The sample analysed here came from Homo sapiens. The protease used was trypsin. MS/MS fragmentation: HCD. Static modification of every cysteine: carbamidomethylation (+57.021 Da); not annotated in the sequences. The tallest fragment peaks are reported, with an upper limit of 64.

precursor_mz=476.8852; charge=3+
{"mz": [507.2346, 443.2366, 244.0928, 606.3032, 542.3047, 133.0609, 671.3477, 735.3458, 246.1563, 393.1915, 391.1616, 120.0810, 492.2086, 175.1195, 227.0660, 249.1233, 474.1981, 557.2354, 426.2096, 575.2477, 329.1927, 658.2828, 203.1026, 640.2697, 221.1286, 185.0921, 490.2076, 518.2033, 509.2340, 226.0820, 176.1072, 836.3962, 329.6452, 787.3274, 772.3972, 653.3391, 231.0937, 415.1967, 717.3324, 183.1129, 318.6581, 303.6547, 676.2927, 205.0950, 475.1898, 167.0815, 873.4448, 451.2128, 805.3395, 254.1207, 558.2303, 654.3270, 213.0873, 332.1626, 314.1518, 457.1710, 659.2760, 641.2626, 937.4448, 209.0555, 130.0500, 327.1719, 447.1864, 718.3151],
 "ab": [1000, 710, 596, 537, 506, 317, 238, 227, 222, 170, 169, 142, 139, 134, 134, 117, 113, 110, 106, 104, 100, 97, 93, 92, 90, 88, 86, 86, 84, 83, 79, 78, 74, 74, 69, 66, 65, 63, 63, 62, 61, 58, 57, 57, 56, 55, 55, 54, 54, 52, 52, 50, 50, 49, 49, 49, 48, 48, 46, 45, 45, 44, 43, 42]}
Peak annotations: y1 = 175.1195, y2 = 246.1563, y3 = 393.1915, y4 = 507.2346, y4^2+ = 254.1207, y5 = 606.3032, y5^2+ = 303.6547, y6 = 735.3458, y7 = 836.3962, y8 = 937.4448, b2 = 244.0928, b3 = 391.1616, b4 = 492.2086, y3-64 = 329.1927, y4-64 = 443.2366, y4-17 = 490.2076, y5-64 = 542.3047, y6-64 = 671.3477, y6-18 = 717.3324, y6-17 = 718.3151, y7-64 = 772.3972, y8-64 = 873.4448, b2-18 = 226.0820, b2-17 = 227.0660, b4-18 = 474.1981, b5-18 = 575.2477, b6-18 = 676.2927, b7-18 = 805.3395, int. TT-18 = 185.0921, int. TT = 203.1026, int. FT-28 = 221.1286, int. FT = 249.1233, immonium F = 120.0810
ID: DQFTTTEVNM(ox)AR (0.99)
Modifications: oxidation on M10; Elemental formula: C58H93N17O23S; Calculated mass: 1427.6351 Da; Mass error: -0.9 ppm; Explained intensity: 74%; Bonds covered: 10 of 11; Protein match: Prefoldin subunit 3 (VBP1, P61758); Taxon: Homo sapiens; Residues whose order the peaks leave open: D1-Q2